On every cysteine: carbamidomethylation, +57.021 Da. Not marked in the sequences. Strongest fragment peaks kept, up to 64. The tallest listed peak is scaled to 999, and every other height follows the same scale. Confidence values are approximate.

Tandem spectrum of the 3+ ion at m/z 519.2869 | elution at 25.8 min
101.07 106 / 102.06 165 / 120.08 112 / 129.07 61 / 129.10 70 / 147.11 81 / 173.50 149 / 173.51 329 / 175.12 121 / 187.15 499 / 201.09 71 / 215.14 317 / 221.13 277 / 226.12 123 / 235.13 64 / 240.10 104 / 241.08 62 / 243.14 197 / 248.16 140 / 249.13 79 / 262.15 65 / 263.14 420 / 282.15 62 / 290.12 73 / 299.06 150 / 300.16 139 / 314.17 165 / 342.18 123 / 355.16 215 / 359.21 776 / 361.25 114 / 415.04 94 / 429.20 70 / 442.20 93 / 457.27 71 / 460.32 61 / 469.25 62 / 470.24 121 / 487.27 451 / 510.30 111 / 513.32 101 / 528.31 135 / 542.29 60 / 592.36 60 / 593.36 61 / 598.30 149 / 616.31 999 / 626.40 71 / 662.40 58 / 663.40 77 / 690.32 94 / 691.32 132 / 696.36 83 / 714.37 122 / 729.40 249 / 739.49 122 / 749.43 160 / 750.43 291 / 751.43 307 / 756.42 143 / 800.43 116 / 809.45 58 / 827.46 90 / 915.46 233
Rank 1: TLLEAIDAIEQPSR
Estimated confidence: 99%
PTMs: none | Molecular formula: C67H114N18O24 | Precursor error: +8.7 ppm | Backbone bonds with an ion: 11 of 13 | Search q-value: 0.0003 | Taxon: Saccharomyces cerevisiae | Order taken from the database: T1-L2, L3-E4
Assigned peaks:
616.31: y5+
359.21: y3+
187.15: a2+
487.27: y4+
215.14: b2+
729.40: y6+
915.46: y8+
355.16: int EQP
243.14: int LE
102.06: immonium E
314.17: int LEA
598.30: y5-H2O+
756.42: b7+
300.16: int AID
528.31: b5+
226.12: int QP
342.18: y3-NH3+
175.12: y1+
470.24: y4-NH3+
800.43: y7+
510.30: b5-H2O+
101.07: immonium Q
442.20: int EQPS
827.46: b8+
457.27: b4+
201.09: int EA
429.20: int EAID
262.15: y2+
235.13: y4-H2O++
469.25: y4-H2O+
809.45: b8-H2O+

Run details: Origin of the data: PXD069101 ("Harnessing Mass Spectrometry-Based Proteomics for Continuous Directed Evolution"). The analysed material came from Saccharomyces cerevisiae. Recorded for this sample: method: nano C18 LC, Orbitrap Fusion DDA, label-free. Digested with trypsin. The fragments were produced by HCD.